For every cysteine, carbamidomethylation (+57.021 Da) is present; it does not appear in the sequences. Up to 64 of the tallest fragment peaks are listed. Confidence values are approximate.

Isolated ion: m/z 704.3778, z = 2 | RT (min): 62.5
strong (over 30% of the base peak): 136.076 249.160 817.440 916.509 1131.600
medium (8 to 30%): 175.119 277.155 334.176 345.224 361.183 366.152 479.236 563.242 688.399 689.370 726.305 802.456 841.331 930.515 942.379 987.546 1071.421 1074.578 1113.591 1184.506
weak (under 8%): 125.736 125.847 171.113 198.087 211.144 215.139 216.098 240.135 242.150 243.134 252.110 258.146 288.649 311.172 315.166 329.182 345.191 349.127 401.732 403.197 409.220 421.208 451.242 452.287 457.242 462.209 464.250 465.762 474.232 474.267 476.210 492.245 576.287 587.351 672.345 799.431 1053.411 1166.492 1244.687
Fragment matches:
imm Y	136.076
int. LG	171.113
y1	175.119
int. GSA-H2O	198.087
int. TI	215.139
int. GSA	216.098
int. LGS-H2O	240.135
int. IE	243.134
a2	249.160
int. LGS	258.146
b2	277.155
int. GSAV	315.166
int. LGSA	329.182
b3	334.176
y3	345.224
b4-H2O	403.197
y7^2	409.220
b4	421.208
y4-NH3	457.242
a5	464.250
b5-H2O	474.232
y4	474.267
b5	492.245
y5	587.351
y6	688.399
y7-H2O	799.431
y7	817.440
y8	916.509
y9	987.546
y10	1074.578
y11-H2O	1113.591
y11	1131.600
y12	1244.687
Leading candidate: YLGSAVETIEGLR
Match confidence: 0.99
Other contenders: none found
PTMs: none | Molecular formula: C62H102N16O21 | Monoisotopic mass: 1406.7405 Da | Precursor error: +0.4 ppm | Backbone bonds with an ion: 11 of 12 | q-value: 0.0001 | Protein's organism: Dehalobacter restrictus | Precursor neutral mass: 1406.741 Da | Order taken from the database: G11-L12
Another precursor seems to contribute: NHNIPLLQIETDYSDADR (3+, m/z 705.34): b2 252.110, y3 361.183, b3 366.152, y4 476.210, b4 479.236, y5 563.242, b5 576.287, b6 689.370, y6 726.305, b7 802.456, y7 841.331, b8 930.515, y8 942.379, y9 1071.421, y10 1184.506

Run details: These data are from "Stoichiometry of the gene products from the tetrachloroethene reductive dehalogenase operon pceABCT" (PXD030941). Material from Dehalobacter restrictus was analysed. The peptides result from digestion with trypsin. Instrument = Orbitrap Exploris 480; fragmentation = HCD.